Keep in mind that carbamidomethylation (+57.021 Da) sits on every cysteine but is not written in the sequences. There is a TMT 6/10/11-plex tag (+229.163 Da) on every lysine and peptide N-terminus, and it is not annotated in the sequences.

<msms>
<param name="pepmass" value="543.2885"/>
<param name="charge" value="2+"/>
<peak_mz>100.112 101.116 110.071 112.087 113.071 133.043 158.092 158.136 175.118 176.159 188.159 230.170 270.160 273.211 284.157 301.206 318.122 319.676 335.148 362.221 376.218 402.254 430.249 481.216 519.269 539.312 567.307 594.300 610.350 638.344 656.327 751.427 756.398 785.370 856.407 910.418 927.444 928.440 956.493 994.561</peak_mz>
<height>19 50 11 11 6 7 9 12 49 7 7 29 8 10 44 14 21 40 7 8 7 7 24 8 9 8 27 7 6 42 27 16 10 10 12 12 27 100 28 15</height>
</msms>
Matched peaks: 175.118 y1 +R, 335.148 y2 +C, 519.269 y4 +AI, 656.327 y5 +H, 785.370 y6 +E, 301.206 b1 +A, 430.249 b2 +E, 567.307 b3 +H, 638.344 b4 +A, 319.676 b4^2, 751.427 b5 +I, 376.218 b5^2, 158.092 y1-NH3, 318.122 y2-NH3, 273.211 a1, 402.254 a2, 539.312 a3, 610.350 a4, 110.071 Imm-H, 112.087 Imm-R-NH3, 133.043 Imm-C(cam), 230.170 cleaved tag
Peptide: AEHAICR
Certainty: 99%
Competing matches: nothing close
Intensity explained: 51%; Cleavages seen: 6 of 6; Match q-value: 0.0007; Protein match: Urocanate hydratase (NEMVEDRAFT_v1g239590, A7RNH9); Location: 642-648; Order taken from the database: none

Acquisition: The sample comes from Nematostella vectensis. The protease here was trypsin. What were the spectra measured on? Q Exactive.